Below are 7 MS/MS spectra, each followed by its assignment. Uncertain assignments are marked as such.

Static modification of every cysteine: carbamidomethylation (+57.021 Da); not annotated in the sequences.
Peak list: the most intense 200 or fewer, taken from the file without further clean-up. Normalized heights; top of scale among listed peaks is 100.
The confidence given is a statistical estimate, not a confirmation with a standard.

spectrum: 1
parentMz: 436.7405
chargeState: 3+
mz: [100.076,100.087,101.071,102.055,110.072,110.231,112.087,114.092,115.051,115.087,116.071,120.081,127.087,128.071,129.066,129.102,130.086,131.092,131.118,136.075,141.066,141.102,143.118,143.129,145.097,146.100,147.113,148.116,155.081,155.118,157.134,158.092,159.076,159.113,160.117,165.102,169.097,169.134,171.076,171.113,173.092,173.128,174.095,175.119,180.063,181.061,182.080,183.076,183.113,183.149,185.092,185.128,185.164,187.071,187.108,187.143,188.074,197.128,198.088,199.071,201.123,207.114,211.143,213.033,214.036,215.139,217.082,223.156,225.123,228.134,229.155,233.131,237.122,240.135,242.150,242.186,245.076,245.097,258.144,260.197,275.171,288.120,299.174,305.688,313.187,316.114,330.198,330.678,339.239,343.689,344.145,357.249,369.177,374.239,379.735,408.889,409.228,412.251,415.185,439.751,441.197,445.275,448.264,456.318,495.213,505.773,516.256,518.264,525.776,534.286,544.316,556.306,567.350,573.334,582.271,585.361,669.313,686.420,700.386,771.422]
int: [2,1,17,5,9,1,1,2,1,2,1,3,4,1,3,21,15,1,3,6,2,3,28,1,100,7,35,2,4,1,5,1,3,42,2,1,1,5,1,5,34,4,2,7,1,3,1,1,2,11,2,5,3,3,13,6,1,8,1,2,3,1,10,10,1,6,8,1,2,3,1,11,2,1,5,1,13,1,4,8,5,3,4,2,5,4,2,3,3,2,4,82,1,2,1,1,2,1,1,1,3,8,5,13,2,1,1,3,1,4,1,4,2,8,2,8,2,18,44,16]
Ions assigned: none made
Likeliest peptide: no peptide assigned
Precursor neutral mass: 1307.200 Da

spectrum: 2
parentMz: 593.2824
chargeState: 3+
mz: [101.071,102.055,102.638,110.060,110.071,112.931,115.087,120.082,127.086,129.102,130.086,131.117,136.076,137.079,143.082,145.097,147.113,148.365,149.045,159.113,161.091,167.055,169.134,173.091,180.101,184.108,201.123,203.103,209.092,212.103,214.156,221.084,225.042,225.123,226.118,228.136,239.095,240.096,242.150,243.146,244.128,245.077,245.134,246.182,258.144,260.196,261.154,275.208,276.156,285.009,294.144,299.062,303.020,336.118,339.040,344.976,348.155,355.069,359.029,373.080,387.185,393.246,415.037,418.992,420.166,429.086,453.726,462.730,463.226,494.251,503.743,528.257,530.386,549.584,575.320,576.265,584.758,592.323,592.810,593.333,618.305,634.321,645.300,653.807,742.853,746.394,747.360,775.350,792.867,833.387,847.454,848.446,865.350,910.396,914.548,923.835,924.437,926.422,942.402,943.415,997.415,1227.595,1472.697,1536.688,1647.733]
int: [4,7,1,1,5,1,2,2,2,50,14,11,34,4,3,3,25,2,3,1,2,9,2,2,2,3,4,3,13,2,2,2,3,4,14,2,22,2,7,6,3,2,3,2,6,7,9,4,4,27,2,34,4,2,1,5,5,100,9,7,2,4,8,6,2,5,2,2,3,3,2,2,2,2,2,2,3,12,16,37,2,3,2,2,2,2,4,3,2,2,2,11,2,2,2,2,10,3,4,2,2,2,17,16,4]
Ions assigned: 147.113 y1; 276.156 y2; 203.103 y3++; 653.807 y11++; 1536.688 y13; 242.150 b2; 129.102 y1-H2O; 130.086 y1-NH3; 258.144 y2-H2O; 387.185 y3-H2O; 645.300 y11-NH3++; 1472.697 y13-CH4SO; 1647.733 y14-NH3; 225.123 b2-NH3; 214.156 a2; 101.071 Q immonium; 102.055 E immonium
Likeliest peptide: LQTENGEM[Oxidation]GRQLEEK - more likely than not
Precursor neutral mass: 1776.825 Da

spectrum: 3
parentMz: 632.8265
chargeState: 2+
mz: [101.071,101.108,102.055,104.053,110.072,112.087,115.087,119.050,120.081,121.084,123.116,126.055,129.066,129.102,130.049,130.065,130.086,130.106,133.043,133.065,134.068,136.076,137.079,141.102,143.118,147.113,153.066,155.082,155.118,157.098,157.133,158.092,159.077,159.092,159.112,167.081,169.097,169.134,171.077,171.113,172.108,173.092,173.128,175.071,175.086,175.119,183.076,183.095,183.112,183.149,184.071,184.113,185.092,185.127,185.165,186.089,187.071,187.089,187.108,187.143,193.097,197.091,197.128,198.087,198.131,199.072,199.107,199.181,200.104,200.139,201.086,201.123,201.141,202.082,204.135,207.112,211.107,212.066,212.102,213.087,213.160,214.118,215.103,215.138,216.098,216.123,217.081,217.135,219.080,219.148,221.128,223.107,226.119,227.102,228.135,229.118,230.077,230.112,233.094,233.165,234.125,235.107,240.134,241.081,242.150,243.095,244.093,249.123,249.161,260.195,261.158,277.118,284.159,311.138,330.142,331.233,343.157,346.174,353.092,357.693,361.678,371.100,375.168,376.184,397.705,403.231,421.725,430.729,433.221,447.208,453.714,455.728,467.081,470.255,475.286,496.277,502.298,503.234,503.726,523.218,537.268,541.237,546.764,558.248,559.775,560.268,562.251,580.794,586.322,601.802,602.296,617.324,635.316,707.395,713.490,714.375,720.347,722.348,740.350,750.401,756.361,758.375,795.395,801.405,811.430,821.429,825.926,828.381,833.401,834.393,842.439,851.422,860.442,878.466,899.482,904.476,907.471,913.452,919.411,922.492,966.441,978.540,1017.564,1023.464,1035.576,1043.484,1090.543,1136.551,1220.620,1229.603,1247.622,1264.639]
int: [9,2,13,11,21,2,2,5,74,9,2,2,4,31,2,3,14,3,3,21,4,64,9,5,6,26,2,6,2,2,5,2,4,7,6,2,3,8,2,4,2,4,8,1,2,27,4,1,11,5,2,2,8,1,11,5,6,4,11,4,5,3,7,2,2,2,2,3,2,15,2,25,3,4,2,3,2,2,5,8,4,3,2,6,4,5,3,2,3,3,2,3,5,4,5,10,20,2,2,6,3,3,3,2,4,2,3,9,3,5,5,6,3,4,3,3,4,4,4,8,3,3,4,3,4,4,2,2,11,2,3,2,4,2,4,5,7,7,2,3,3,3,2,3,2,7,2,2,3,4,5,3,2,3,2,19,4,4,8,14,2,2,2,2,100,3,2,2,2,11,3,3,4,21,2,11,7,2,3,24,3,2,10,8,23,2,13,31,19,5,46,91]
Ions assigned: none made
Likeliest peptide: unassigned
Precursor neutral mass: 1263.638 Da

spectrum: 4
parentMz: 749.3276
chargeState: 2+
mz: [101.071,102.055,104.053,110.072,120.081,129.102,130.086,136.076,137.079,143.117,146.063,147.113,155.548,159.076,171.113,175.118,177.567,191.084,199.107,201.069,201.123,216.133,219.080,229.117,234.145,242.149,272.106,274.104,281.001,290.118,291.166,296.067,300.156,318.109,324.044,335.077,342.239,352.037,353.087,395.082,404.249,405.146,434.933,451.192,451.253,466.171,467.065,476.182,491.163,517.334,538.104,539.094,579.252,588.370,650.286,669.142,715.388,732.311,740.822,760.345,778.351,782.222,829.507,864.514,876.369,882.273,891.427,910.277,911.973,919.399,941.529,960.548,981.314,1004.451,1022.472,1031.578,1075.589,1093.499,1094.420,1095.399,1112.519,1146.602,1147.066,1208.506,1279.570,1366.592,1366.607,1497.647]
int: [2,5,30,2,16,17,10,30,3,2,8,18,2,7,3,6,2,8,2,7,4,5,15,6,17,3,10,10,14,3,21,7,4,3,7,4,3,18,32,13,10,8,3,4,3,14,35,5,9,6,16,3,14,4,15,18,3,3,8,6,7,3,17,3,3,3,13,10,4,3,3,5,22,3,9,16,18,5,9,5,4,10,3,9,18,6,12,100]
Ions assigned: none made
Likeliest peptide: no peptide assigned
Precursor neutral mass: 1496.641 Da

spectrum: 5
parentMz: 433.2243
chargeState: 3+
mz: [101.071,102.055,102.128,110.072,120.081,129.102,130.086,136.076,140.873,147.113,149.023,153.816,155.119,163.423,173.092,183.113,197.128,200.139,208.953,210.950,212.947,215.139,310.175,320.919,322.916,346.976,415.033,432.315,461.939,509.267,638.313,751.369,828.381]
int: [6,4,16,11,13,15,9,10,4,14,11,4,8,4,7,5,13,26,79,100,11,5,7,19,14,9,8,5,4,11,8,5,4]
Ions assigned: none made
Likeliest peptide: unassigned
Precursor neutral mass: 1296.651 Da

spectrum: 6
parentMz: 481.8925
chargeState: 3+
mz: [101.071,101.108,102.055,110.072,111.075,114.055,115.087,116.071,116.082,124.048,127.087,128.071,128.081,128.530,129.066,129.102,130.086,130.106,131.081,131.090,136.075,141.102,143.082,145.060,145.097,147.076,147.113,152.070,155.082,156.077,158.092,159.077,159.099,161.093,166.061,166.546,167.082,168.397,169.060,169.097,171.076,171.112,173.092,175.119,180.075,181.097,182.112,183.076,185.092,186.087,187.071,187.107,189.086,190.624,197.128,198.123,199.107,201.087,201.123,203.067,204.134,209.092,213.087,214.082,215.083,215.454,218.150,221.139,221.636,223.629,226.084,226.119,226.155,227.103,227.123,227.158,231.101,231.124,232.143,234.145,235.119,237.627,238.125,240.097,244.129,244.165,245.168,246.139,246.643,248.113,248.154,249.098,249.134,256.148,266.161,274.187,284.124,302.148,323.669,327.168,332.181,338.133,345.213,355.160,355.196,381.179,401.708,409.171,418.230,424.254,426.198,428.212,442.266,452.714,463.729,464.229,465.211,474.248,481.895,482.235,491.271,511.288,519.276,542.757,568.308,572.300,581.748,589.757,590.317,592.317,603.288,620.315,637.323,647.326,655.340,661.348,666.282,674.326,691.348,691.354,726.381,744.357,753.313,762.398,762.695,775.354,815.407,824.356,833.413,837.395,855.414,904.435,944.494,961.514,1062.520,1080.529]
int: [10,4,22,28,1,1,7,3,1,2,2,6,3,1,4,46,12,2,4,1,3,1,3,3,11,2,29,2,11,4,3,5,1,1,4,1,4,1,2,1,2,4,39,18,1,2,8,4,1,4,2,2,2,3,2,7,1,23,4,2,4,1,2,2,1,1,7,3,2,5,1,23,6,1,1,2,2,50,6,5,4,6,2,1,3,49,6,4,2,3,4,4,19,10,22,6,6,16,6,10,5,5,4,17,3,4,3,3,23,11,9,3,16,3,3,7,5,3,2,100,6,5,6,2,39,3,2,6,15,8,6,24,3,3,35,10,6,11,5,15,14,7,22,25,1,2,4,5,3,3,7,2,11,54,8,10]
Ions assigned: none made
Likeliest peptide: none found
Precursor neutral mass: 1442.656 Da

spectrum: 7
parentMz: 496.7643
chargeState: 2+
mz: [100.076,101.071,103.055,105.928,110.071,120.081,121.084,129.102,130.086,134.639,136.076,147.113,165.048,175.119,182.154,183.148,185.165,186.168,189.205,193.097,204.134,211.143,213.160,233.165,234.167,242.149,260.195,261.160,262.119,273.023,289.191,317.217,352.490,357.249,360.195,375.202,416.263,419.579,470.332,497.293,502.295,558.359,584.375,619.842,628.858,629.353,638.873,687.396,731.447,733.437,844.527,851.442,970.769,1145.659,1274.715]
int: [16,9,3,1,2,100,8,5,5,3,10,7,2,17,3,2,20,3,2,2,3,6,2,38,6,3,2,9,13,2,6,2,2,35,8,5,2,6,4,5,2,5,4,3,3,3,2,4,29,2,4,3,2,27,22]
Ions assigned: none made
Likeliest peptide: no peptide assigned
Precursor neutral mass: 991.514 Da

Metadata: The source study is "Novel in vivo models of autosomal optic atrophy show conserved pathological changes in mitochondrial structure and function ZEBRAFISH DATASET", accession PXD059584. The sample was prepared from Danio rerio. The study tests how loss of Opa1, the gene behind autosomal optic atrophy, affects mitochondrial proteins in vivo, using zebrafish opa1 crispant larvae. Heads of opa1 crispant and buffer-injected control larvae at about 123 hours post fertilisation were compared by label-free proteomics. Proteins were digested with trypsin. Instrument | Q Exactive. These are deconvoluted peaks, so an ion of higher charge, the precursor included, can appear at its 1+ m/z.